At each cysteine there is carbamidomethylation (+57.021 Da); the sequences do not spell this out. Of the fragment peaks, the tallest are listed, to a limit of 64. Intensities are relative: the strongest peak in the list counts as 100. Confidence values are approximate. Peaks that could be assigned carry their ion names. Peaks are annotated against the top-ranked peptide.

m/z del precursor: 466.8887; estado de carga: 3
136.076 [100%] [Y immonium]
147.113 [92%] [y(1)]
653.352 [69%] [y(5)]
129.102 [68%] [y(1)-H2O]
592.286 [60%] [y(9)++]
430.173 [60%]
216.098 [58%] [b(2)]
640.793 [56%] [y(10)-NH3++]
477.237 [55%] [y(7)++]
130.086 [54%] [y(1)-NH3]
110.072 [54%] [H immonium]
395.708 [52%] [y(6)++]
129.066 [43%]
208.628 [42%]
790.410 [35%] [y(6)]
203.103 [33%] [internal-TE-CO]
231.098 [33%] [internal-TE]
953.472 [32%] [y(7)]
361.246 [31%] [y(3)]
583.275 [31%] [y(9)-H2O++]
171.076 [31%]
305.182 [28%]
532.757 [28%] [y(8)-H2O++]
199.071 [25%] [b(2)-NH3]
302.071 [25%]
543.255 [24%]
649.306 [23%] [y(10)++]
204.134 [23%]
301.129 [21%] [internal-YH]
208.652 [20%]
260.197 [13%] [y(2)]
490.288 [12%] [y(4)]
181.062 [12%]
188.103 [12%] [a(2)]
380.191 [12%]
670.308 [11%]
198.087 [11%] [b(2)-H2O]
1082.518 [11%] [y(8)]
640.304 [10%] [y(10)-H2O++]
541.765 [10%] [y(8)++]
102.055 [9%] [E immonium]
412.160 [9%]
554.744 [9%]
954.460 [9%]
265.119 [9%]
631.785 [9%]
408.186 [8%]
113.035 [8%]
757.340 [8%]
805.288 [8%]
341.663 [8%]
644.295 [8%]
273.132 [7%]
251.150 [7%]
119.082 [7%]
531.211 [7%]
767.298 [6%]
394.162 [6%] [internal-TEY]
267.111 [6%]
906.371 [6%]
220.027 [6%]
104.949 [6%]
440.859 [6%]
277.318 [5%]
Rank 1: TNTEYHYETLK
Certainty: 99%
Calculated monoisotopic mass: 1397.6463 Da
Precursor mass error: -1.5 ppm
Share of listed intensity explained: 69%
Bond coverage: 10 of 10
Precursor neutral mass: 1397.644 Da
Residues the ladder does not order: none
Another precursor seems to contribute: YEHLPSSDYTGK/3 at m/z 466.22, with 204.134 (y(2)) | 305.182 (y(3)) | 430.173 (b(3)) | 543.255 (b(4)) | 670.308 (y(6)) | 757.340 (y(7))

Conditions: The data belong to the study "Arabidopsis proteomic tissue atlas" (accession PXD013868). The sample material stems from Arabidopsis thaliana. Recorded for this sample: strain: Columbia-0; genotype: wild type. The enzyme used for digestion was trypsin. Peptides were fragmented with HCD and the spectra were recorded on Q Exactive HF.